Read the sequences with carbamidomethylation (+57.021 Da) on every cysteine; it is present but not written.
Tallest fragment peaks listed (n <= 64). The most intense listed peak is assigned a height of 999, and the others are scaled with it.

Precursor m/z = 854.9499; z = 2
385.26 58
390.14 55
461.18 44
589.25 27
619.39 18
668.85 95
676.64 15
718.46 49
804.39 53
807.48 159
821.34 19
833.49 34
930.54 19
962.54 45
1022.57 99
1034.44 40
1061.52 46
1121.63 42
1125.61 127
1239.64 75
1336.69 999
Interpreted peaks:
  619.39 y5
  668.85 y11++
  718.46 y6
  833.49 y7
  962.54 y8
  1125.61 y9
  1239.64 y10
  1336.69 y11
Sequences that fit:
1. SATLPNYEDVALFLR: 0.99
Mods: none
Calculated mass: 1707.8832 Da
Precursor error: +1.2 ppm
Intensity explained: 68%
Neutral mass: 1707.885 Da
Peptide ends: one end was not made by the enzyme
Residues the ladder does not order: S1-L4, A11-R15

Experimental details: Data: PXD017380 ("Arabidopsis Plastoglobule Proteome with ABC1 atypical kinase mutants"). Organism(s): Arabidopsis thaliana. Conditions of this sample: strain: Col-0; time: 2.5 weeks growth; medium: soil, 16 hour photoperiod. Cleaved with trypsin. Instrument of acquisition: Q Exactive.